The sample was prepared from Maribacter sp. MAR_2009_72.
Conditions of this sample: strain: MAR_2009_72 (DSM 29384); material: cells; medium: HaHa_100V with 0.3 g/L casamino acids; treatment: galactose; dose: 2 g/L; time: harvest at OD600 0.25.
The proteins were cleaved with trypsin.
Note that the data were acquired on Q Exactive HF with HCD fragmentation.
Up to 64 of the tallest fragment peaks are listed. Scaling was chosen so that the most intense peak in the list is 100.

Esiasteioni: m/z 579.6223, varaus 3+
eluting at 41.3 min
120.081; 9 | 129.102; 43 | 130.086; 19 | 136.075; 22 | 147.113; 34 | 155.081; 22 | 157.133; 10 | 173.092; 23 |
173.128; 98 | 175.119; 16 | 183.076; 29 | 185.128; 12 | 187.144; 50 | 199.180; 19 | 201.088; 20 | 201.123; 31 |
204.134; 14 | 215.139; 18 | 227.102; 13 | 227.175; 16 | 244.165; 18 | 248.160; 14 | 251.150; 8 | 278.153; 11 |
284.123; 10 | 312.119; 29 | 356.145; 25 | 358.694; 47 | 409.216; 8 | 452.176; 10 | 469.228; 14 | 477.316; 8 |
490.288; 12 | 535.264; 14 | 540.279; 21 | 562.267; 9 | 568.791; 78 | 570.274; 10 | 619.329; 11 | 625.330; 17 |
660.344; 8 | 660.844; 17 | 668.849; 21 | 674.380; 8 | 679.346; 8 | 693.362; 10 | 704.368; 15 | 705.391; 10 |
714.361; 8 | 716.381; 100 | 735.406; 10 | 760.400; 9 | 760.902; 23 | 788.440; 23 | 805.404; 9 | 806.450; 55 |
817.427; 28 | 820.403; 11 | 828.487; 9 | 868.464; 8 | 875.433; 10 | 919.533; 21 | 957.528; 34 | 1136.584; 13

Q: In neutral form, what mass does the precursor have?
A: 1735.845 Da, the result of (m/z minus 1.00728) times 3.

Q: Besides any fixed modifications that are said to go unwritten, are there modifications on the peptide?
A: None to report.

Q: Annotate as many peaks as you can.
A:
- y1, 147.113
- y2, 278.153
- y6, 705.391
- y7, 868.464
- y9^2, 540.279
- y10, 1136.584
- y10^2, 568.791
- y11^2, 625.330
- y12^2, 668.849
- y13^2, 704.368
- b2, 201.088
- y1-H2O, 129.102
- y1-NH3, 130.086
- y12-NH3^2, 660.344
- b2-H2O, 183.076
- b3-H2O, 312.119
- a2, 173.092
- Imm-Y, 136.075

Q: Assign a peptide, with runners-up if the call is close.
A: EAEASIGPNYKDIAMK (confident)

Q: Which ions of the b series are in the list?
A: b2.

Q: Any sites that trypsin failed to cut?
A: 1 skipped, after K11.

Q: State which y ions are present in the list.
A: y1, y2, y6, y7, y9, y10, y11, y12 and y13.

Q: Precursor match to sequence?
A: Expected m/z 579.6223; deviation 0.0 ppm.